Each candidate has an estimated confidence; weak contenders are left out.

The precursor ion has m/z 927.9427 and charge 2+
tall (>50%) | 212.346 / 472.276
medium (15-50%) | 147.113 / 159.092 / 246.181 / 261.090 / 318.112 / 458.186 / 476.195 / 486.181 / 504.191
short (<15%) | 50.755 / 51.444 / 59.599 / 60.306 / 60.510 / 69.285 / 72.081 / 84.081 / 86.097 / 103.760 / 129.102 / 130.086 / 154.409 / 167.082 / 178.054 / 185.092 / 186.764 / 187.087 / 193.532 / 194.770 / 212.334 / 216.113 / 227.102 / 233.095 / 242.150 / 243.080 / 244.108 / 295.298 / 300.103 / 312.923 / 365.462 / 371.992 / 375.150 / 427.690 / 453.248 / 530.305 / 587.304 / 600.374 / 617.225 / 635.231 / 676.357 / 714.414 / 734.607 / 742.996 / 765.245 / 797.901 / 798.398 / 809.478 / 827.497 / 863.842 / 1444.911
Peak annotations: 147.113 [y1+]; 246.181 [y2+]; 472.276 [y4+]; 600.374 [y5+]; 714.414 [y6+]; 827.497 [y7+]; 797.901 [y13++]; 261.090 [b2+]; 318.112 [b3+]; 504.191 [b4+]; 635.231 [b5+]; 129.102 [y1-H2O+]; 130.086 [y1-NH3+]; 243.080 [b2-H2O+]; 300.103 [b3-H2O+]; 486.181 [b4-H2O+]; 617.225 [b5-H2O+]; 233.095 [a2+]; 476.195 [a4+]; 216.113 [int. GW-CO]; 227.102 [int. PE]; 244.108 [int. GW]; 375.150 [int. MGW]; 72.081 [immonium V]; 84.081 [immonium K-NH3]; 86.097 [immonium L/I]; 159.092 [immonium W]; 798.398 [y13++ iso1]
Leading candidate: EMGWMETYLNKPEVK (0.99)
Modified residues: none | Molecular formula: C83H127N19O25S2 | Error: +0.9 ppm | Organism: Cryptococcus neoformans | Observed mass: 1853.871 Da | Order taken from the database: E1-M2, E6-Y8, P12-E13

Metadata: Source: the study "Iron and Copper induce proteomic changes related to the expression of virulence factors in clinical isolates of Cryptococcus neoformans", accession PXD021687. Material from Cryptococcus neoformans VNI was analysed. Sample details: strain: clinical isolate 2807 (VNI); material: cytoplasmic protein extract of yeast cells; medium: minimal medium. Digestion protease: trypsin. Data acquired on Q Exactive HF.